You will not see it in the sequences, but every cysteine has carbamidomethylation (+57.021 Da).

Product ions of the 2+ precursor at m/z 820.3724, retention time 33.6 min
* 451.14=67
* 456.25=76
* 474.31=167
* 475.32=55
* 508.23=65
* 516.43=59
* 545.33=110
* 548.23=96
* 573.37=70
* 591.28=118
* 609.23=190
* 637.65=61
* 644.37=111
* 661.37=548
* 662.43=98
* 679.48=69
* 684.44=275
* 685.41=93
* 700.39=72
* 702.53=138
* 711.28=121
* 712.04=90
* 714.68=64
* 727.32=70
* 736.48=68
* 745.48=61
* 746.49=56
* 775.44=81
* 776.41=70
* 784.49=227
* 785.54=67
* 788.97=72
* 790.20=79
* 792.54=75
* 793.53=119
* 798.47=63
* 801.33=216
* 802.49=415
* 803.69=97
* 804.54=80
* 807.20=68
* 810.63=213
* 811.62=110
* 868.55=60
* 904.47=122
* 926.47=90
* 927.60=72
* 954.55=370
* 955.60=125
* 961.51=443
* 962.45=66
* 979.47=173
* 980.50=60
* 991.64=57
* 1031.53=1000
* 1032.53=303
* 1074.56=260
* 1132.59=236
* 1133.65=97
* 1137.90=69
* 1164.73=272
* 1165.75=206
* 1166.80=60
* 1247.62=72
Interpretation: FASSDTPLCPLCGSK - 99%
Mods: only the fixed ones; Theoretical neutral mass: 1638.7382 Da; Cleavages seen: 6 of 14; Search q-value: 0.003; Peptide ends: one end was not made by the enzyme
Matched peaks:
* 451.14=67 = y4
* 456.25=76 = ?
* 474.31=167 = ?
* 475.32=55 = ?
* 508.23=65 = b5
* 516.43=59 = y9^2
* 545.33=110 = ?
* 548.23=96 = ?
* 573.37=70 = ?
* 591.28=118 = b6-H2O
* 609.23=190 = b6
* 637.65=61 = ?
* 644.37=111 = y6-NH3
* 661.37=548 = y6
* 662.43=98 = y6 isotope
* 679.48=69 = ?
* 684.44=275 = ?
* 685.41=93 = ?
* 700.39=72 = ?
* 702.53=138 = y13-H2O^2
* 711.28=121 = y13^2
* 712.04=90 = ?
* 714.68=64 = ?
* 727.32=70 = ?
* 736.48=68 = ?
* 745.48=61 = ?
* 746.49=56 = ?
* 775.44=81 = ?
* 776.41=70 = ?
* 784.49=227 = ?
* 785.54=67 = ?
* 788.97=72 = ?
* 790.20=79 = ?
* 792.54=75 = ?
* 793.53=119 = ?
* 798.47=63 = ?
* 801.33=216 = b8-H2O
* 802.49=415 = ?
* 803.69=97 = ?
* 804.54=80 = ?
* 807.20=68 = ?
* 810.63=213 = ?
* 811.62=110 = ?
* 868.55=60 = ?
* 904.47=122 = ?
* 926.47=90 = ?
* 927.60=72 = ?
* 954.55=370 = ?
* 955.60=125 = ?
* 961.51=443 = b9-H2O
* 962.45=66 = b9-H2O isotope
* 979.47=173 = b9
* 980.50=60 = b9 isotope
* 991.64=57 = ?
* 1031.53=1000 = y9
* 1032.53=303 = y9 isotope
* 1074.56=260 = ?
* 1132.59=236 = y10
* 1133.65=97 = y10 isotope
* 1137.90=69 = ?
* 1164.73=272 = ?
* 1165.75=206 = ?
* 1166.80=60 = ?
* 1247.62=72 = y11

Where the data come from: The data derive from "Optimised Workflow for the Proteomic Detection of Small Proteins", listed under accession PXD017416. The sample was obtained from Bacillus subtilis subsp. subtilis str. 168. Experimental condition: strain: 168 trp+; material: cells (intracellular proteins); extract: Lys-C digest; method: LTQ Orbitrap Elite, CID. MS/MS fragmentation: CID. Expect fragment mass errors of up to 0.5 m/z.